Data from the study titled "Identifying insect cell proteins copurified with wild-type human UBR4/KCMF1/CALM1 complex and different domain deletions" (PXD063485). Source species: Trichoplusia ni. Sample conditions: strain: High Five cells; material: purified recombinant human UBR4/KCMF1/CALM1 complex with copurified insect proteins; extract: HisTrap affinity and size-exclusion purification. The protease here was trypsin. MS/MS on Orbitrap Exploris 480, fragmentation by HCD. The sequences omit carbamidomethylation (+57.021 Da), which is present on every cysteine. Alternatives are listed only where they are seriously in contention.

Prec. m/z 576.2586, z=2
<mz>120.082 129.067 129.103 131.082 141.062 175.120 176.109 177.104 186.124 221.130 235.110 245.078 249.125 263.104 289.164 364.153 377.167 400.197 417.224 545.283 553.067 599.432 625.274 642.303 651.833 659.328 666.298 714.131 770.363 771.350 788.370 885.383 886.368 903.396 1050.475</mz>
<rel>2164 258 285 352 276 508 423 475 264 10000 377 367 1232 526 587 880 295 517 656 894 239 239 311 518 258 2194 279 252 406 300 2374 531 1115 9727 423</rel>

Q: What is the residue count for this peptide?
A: A total of 9 residues.

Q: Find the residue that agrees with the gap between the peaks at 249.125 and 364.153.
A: Gap of 115.028 observed, consistent with residue mass 115.027 for aspartate (D).

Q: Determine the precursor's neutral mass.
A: Evaluating 2 × (m/z − 1.00728) gives 1150.503 Da.

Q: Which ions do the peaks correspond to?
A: 175.120 -> y1+ +R | 289.164 -> y2+ +N | 417.224 -> y3+ +Q | 545.283 -> y4+ +Q | 659.328 -> y5+ +N | 788.370 -> y6+ +E | 903.396 -> y7+ +D | 1050.475 -> y8+ +F | 249.125 -> b2+ +TF | 364.153 -> b3+ +D | 400.197 -> y3-NH3+ | 642.303 -> y5-NH3+ | 770.363 -> y6-H2O+ | 771.350 -> y6-NH3+ | 885.383 -> y7-H2O+ | 886.368 -> y7-NH3+ | 221.130 -> a2+ | 235.110 -> internal FD-CO | 245.078 -> internal DE | 263.104 -> internal FD | 120.082 -> imm F

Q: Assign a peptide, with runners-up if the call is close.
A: TFDENQQNR, secure

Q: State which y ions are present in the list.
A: y1, y2, y3, y4, y5, y6, y7 and y8.